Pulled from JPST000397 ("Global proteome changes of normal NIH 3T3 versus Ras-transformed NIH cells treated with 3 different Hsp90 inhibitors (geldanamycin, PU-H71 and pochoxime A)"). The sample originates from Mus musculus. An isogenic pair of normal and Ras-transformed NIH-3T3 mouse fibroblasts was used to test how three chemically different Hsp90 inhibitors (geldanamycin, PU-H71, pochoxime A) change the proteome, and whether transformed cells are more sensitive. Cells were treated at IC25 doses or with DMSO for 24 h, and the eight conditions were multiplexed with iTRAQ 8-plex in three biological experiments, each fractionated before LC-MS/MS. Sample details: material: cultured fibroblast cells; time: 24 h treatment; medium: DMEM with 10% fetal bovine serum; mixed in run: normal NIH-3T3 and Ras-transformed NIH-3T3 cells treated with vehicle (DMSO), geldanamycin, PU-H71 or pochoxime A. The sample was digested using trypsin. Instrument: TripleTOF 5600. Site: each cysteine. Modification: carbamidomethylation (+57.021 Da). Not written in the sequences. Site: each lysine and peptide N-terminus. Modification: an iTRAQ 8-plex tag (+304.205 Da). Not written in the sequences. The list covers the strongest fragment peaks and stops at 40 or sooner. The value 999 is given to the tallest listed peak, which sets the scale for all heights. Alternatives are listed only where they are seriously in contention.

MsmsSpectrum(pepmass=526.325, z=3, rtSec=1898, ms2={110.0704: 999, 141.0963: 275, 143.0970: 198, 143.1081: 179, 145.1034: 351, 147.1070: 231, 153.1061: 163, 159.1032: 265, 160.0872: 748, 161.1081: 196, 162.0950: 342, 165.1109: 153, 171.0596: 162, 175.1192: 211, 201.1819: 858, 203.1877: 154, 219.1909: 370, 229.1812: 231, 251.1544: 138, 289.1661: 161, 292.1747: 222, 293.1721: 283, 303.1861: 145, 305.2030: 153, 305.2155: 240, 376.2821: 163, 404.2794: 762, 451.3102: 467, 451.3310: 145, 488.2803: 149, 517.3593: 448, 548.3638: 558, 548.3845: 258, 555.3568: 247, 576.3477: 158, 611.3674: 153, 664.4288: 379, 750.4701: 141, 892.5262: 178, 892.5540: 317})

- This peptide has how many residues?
  8 residues long.

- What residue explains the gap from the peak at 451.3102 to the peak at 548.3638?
  They sit 97.0536 apart, and that matches proline (P) (residue mass 97.0528).

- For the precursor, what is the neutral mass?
  M = (m/z − 1.00728) × 3 = 1575.953 Da.

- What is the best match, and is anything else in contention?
  1) VLFLDHPK (99%)

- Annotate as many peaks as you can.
  Imm-H (110.0704); b(1) (404.2794); y(2) (548.3638); y(1) (451.3102); b(2) (517.3593); b(3) (664.4288); b(5) (892.5540); a(1) (376.2821)

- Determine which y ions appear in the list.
  y1 and y2.

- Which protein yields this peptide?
  RNA exonuclease 4 (Rexo4, Q6PAQ4), residues 344 to 351.

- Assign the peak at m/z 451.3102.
  Identity of m/z 451.3102: y(1) - the last residue (K), charge 1+.

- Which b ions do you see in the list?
  b1, b2, b3 and b5.